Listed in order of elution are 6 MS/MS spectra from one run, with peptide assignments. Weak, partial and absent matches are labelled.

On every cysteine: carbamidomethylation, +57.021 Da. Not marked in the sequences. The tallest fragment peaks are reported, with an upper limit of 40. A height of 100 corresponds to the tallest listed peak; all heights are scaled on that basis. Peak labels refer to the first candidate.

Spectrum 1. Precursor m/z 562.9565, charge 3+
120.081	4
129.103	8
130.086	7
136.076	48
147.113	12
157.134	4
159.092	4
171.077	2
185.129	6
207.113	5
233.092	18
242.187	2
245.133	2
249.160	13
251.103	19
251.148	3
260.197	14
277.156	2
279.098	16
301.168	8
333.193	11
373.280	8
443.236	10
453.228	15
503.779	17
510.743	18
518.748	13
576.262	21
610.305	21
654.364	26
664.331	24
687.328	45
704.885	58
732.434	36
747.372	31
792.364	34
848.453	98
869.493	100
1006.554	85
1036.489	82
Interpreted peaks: y1-18 129.103, y1-17 130.086, Imm-Y 136.076, y1 147.113, y2-18 242.187, internal-IM 245.133, a2 251.103, y2 260.197, b2 279.098, y3 373.280, y8^2 503.779, y11^2 654.364, y12^2 704.885, y6 732.434, y7 869.493, y8 1006.554
Leading candidate: YN(+0.98)TSTLHHDIMLLK (confidence 90%)
Calculated monoisotopic mass: 1685.8447 Da
Residues whose order the peaks leave open: Y1-N2, S4-L6, D9-M11

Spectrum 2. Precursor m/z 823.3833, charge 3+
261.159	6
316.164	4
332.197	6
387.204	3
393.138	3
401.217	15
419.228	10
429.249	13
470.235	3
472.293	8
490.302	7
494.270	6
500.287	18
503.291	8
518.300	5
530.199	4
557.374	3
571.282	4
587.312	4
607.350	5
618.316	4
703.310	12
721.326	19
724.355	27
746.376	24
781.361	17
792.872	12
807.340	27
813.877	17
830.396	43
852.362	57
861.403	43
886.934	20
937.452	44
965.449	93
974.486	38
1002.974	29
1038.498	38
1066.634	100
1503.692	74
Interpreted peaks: internal-NDY 393.138, y4 503.291, y5 618.316, b6-18 703.310, b6 721.326, y6 746.376, b7 852.362, y7 861.403, a8 937.452, b8 965.449, y8 974.486, y13 1503.692
Leading candidate: RNDYATMLPDSTEIDQDTINR (confidence 90%)
Calculated monoisotopic mass: 2467.1285 Da
Residues whose order the peaks leave open: R1-T6, P9-E13, T18-R21

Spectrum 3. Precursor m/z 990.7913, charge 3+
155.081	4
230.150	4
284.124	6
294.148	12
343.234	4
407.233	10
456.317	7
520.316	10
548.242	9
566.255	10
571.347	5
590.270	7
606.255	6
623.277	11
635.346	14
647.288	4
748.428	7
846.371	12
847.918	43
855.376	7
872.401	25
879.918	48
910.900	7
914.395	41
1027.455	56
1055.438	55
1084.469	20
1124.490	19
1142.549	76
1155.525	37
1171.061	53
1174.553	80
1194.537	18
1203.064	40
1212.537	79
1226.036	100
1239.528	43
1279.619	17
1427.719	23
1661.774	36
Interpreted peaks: b2 155.081, y2-64 230.150, b3 284.124, y2 294.148, y3-64 343.234, y3 407.233, y4-64 456.317, y4 520.316, b6-18 548.242, b6 566.255, y5-64 571.347, internal-PP(+15.99)GHQG 590.270, b7-17 606.255, b7 623.277, y5 635.346, y6 748.428, b18^2 846.371, y15-64^2 847.918, b10-18 872.401, y15^2 879.918, b19^2 910.900, b11 1027.455, b21^2 1055.438, y21-64^2 1142.549, b12 1155.525, y22-64^2 1171.061, y21^2 1174.553, b13-18 1194.537, y22^2 1203.064, b13 1212.537, b24^2 1226.036, y10 1279.619, y14 1661.774
Leading candidate: GPEGPQGPP(+15.99)GHQGPP(+15.99)GPDECEILDIIM(+15.99)K (confidence 65%)

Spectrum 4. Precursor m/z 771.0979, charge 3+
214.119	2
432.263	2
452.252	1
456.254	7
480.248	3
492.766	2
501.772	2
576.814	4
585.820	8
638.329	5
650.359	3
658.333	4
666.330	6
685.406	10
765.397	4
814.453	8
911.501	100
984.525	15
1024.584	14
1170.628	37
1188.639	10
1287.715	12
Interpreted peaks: b2 214.119, y3 432.263, y8^2 456.254, internal-PEGPV 480.248, b10-18^2 492.766, b10^2 501.772, b12-18^2 585.820, b6 650.359, internal-PEGPVW 666.330, y6 685.406, y7 814.453, y8 911.501, b10-18 984.525, y9 1024.584, b12-18 1170.628, b12 1188.639, b13 1287.715
Leading candidate: VNLSVHGPPTVSVLPEGPVWVK (confidence 90%)
Calculated monoisotopic mass: 2310.2736 Da
Residues whose order the peaks leave open: V1-N2, L3-H6, G7-T10, V11-S12, G17-V19, W20-K22

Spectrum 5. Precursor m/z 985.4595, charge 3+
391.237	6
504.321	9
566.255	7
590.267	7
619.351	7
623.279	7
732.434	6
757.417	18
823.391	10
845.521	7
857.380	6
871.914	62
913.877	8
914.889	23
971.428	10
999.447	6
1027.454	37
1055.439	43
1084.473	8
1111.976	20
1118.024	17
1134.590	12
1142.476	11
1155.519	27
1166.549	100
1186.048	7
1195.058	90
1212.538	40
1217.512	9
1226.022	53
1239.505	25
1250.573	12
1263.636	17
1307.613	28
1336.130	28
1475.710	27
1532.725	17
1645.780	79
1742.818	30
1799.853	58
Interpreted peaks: y3 391.237, y4 504.321, b6 566.255, internal-PP(+15.99)GHQG 590.267, y5 619.351, b7 623.279, y6 732.434, y14^2 823.391, y7 845.521, y15^2 871.914, b11 1027.454, b21^2 1055.439, b22^2 1111.976, y20^2 1118.024, y9 1134.590, b12 1155.519, y21^2 1166.549, y22-18^2 1186.048, y22^2 1195.058, b13 1212.538, b24-17^2 1217.512, b24^2 1226.022, y23-17^2 1250.573, y10 1263.636, y24^2 1307.613, y25^2 1336.130, y12 1475.710, y13 1532.725, y14 1645.780, y15 1742.818, y16 1799.853
Leading candidate: GPEGPQGPP(+15.99)GHQGPP(+15.99)GPDECEILDIIMK (confidence 70%)

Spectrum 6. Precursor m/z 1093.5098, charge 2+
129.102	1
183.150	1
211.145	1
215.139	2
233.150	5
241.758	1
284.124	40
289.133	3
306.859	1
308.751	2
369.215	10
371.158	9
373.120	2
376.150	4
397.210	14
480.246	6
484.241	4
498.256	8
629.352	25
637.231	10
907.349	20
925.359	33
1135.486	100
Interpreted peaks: internal-PI-28 183.150, internal-PI 211.145, y2-18 215.139, y2 233.150, internal-PAD 284.124, b2 289.133, internal-SPAD 371.158, internal-CPD 373.120, internal-PDY 376.150, internal-PADI 397.210, internal-PADIT 498.256, y6 629.352, internal-PDYTC 637.231, b7-18 907.349, b7 925.359, b9 1135.486
Leading candidate: KCPDYTCPITFSSPADITI (confidence 90%)
Calculated monoisotopic mass: 2185.0071 Da
Residues whose order the peaks leave open: K1-C2, P3-C7, P8-I9, T10-S13, P14-I17, T18-I19

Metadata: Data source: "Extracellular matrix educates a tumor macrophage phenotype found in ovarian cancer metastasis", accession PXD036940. Organism: Homo sapiens. Decellularized tissue sections; ECM enriched, solubilized in 8 M urea, reduced, alkylated, Lys-C and trypsin digested; label-free nanoUPLC-MS/MS (Orbitrap), Mascot search. Recorded for this sample: clinical group: ovarian cancer metastasis; extract: ECM enrichment, urea solubilization, trypsin digest. Cleaved with trypsin. The data come from Q Exactive.